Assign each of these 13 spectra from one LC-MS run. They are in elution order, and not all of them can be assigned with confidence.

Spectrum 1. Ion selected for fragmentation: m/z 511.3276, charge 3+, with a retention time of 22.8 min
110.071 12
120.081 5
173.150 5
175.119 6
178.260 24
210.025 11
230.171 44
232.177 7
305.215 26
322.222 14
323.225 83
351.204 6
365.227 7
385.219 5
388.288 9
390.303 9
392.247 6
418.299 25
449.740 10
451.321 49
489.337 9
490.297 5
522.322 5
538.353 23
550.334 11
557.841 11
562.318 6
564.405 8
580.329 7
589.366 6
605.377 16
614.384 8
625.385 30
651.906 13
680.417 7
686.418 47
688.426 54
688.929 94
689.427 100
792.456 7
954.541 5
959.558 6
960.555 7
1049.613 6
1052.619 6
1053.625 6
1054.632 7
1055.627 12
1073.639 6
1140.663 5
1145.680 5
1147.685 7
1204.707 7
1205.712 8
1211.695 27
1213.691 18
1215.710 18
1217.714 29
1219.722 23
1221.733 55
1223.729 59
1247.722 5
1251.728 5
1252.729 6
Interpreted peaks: no ion series assigned
Candidates, best first: no peptide assigned

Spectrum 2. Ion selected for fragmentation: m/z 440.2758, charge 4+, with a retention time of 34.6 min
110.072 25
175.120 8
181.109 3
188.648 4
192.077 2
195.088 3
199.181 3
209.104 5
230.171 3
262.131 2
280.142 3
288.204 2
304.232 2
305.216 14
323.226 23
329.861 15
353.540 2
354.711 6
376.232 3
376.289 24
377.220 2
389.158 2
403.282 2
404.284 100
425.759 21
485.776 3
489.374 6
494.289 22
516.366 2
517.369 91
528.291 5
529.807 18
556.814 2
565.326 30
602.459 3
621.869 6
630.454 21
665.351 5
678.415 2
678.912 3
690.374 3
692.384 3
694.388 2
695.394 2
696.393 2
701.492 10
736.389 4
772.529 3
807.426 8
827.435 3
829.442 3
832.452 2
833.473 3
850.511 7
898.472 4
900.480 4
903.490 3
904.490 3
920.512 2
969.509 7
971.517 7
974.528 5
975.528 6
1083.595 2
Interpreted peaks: no ion series assigned
Candidates, best first: none found

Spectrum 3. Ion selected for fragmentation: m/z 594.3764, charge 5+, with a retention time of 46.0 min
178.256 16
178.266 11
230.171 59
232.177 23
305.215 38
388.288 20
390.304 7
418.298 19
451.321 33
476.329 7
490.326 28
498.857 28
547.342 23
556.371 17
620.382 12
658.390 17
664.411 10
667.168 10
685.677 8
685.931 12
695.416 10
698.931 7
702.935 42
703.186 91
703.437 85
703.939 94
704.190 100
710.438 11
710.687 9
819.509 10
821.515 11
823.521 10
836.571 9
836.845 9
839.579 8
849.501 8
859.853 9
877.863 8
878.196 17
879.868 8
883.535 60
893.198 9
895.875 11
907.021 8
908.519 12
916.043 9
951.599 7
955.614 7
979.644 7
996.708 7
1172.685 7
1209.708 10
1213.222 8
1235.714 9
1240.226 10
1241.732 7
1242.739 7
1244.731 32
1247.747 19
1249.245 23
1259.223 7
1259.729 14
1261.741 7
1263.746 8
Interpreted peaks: no ion series assigned
Candidates, best first: no confident match

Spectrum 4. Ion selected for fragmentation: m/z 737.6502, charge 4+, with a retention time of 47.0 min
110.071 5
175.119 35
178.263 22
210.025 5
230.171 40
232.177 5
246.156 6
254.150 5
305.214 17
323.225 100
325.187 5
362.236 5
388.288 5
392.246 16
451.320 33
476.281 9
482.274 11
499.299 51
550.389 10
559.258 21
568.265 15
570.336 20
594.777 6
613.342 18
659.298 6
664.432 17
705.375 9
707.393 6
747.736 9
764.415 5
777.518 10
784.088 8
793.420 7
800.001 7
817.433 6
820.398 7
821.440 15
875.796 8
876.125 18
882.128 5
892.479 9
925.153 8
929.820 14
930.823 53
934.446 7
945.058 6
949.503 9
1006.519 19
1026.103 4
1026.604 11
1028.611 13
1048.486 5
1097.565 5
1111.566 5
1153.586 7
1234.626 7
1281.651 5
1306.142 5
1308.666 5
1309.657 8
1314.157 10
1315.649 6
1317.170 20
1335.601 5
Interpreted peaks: no ion series assigned
Candidates, best first: not identified

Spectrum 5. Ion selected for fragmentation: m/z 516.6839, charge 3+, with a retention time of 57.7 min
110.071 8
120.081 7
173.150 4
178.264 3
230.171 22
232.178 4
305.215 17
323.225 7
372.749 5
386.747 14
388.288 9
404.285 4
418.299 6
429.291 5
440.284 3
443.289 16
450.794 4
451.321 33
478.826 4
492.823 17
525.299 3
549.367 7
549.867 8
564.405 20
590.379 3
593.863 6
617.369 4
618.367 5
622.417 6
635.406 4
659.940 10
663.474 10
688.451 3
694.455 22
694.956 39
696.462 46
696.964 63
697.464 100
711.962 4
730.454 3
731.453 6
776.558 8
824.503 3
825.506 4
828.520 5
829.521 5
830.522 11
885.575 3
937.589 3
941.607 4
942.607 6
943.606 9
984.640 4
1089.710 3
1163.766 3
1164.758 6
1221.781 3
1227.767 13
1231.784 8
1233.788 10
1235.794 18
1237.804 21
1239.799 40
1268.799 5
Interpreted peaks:
451.321 y1
564.405 y2
492.823 b6 2+
443.289 b5 2+
386.747 b4 2+
663.474 y3
776.558 y4
549.867 b7 2+ iso1
549.367 b7 2+
418.299 b1
984.640 b6
885.575 b5
Candidates, best first:
* [TMTpro]-LTRPLVLK[TMTpro] (0.25)

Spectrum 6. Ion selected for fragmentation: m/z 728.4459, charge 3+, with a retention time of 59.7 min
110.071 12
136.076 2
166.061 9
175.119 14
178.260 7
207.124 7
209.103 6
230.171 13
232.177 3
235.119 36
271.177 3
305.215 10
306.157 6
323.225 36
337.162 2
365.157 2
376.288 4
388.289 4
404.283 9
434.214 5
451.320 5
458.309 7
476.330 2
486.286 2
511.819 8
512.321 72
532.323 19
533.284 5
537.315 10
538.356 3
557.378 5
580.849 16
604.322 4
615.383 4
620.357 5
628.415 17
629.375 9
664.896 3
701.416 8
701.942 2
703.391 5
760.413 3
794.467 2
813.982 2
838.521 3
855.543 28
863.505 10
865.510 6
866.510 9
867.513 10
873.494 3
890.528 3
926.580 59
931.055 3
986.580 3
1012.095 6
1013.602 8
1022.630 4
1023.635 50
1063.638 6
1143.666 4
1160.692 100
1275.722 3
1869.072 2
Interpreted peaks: no ion series assigned
Candidates, best first: none found

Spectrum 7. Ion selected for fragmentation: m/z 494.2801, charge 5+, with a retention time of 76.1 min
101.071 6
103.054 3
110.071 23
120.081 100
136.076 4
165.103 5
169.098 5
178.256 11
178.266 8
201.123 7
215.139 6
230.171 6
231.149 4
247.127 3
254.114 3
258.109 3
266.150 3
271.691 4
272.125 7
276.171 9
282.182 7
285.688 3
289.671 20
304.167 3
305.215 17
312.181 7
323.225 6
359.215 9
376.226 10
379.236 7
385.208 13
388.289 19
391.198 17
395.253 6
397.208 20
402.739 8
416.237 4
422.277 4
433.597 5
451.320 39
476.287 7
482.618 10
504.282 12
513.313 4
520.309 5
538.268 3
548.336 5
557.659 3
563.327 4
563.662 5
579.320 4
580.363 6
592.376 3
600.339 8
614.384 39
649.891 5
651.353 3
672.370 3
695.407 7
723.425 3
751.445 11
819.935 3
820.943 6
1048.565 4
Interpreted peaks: no ion series assigned
Candidates, best first: unidentified

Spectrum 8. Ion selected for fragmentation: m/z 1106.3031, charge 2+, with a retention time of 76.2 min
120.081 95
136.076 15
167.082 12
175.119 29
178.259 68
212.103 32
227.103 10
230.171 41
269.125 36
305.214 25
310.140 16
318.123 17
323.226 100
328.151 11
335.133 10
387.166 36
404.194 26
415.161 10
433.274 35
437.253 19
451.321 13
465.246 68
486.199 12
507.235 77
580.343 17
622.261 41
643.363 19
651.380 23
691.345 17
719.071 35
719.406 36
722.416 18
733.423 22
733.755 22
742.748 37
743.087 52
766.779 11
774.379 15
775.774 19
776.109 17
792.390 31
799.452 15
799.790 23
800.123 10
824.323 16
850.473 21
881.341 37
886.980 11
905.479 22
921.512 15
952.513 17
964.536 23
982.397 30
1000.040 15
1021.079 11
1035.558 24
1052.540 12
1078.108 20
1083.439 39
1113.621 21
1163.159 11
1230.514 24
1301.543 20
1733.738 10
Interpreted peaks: no ion series assigned
Candidates, best first: none found

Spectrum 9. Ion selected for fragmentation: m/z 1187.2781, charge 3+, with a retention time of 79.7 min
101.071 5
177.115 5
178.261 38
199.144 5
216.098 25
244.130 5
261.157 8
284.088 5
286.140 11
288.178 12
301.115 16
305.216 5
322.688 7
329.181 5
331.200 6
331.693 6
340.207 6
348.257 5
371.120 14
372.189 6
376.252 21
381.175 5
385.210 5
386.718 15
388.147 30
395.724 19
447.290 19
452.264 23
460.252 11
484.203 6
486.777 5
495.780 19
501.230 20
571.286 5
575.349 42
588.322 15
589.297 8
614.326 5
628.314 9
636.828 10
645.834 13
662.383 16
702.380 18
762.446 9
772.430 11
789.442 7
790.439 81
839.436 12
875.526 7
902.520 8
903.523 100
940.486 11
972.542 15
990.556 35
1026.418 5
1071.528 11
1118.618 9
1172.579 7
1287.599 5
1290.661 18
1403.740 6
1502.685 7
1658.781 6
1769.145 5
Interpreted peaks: no ion series assigned
Candidates, best first: unassigned

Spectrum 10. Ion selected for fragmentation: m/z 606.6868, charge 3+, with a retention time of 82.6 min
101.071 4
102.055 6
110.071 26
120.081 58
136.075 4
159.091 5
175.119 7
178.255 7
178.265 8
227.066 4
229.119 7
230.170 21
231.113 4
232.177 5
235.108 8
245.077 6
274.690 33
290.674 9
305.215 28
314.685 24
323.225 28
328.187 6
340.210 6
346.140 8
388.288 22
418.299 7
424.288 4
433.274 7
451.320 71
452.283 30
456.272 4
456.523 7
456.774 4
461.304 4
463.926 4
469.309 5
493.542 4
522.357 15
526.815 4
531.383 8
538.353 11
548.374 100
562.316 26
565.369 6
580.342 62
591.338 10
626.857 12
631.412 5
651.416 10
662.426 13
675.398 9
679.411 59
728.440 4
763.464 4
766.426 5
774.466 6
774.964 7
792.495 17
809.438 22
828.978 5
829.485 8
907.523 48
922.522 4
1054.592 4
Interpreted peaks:
548.374 y2
451.320 y1
580.342 b2
679.411 b3
120.081 imm F
907.523 b5
274.690 y2 2+
452.283 b1
305.215 intact tag
792.495 b4
651.416 a3
229.119 LD internal
328.187 VLD internal
1054.592 b6
424.288 a1
101.071 imm Q
763.464 y4
Candidates, best first:
* [TMTpro]-FQVLDFTNPK[TMTpro] with an M+1 precursor (0.90)

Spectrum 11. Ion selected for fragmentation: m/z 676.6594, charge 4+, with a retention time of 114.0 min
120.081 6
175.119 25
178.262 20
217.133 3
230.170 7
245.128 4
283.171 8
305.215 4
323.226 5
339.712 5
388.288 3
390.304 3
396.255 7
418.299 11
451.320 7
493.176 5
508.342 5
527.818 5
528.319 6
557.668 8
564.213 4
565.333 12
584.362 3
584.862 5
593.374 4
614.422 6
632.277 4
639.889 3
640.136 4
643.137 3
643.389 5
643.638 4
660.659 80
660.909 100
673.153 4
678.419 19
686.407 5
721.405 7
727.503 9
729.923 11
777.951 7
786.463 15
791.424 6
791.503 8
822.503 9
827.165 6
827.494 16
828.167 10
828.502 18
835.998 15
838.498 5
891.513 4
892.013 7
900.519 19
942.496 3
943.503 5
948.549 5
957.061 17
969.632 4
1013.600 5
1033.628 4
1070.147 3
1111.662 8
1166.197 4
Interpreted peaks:
660.909 prec-CH4SO 4+ iso1
660.659 prec-CH4SO 4+
175.119 y1
678.419 b3
900.519 y13 2+
957.061 y14 2+
786.463 y11 2+
835.998 y12 2+
565.333 b2
418.299 b1
729.923 y10 2+
727.503 b4-CH4SO
557.668 y12 3+
791.503 b4
777.951 y11-NH3 2+
721.405 y10-NH3 2+
892.013 y13-NH3 2+
614.422 b3-CH4SO
1013.600 y15 2+
584.862 y7-NH3 2+
948.549 y14-NH3 2+
686.407 y9 2+
1033.628 b6
891.513 y13-H2O 2+
593.374 y7 2+
305.215 intact tag
969.632 b6-CH4SO
1070.147 y16 2+
390.304 a1
Candidates, best first:
* [TMTpro]-LM[Oxidation]LLLEVISGERLPK[TMTpro]PDR (0.65)
* [TMTpro]-LM[Oxidation]LLLEVISGERLPRPDK[TMTpro] (0.35)

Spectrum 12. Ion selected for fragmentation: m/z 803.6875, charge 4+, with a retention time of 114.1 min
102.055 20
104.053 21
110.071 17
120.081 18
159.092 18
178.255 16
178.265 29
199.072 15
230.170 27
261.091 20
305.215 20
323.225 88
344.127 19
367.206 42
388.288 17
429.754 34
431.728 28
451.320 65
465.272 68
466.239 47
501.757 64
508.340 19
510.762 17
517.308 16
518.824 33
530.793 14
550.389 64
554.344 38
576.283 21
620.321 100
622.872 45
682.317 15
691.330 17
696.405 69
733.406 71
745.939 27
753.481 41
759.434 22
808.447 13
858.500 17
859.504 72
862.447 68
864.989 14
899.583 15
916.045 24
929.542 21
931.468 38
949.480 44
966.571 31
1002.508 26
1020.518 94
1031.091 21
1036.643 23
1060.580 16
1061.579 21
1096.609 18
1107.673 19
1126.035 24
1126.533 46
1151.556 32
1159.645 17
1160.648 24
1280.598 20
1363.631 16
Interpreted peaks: no ion series assigned
Candidates, best first: not identified

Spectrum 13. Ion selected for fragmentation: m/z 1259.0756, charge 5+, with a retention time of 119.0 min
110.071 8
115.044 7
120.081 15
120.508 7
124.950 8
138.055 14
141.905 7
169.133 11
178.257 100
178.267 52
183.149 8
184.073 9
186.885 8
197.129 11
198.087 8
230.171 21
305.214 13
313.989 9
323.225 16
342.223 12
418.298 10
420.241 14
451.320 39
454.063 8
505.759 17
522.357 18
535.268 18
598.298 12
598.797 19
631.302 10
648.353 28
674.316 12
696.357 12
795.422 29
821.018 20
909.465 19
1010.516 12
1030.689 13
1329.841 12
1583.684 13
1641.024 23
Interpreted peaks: no ion series assigned
Candidates, best first: no peptide assigned

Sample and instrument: The biological source of the sample is Mus musculus. Digested with trypsin. The fragmentation method was HCD, and the measurements were made on Orbitrap Fusion Lumos.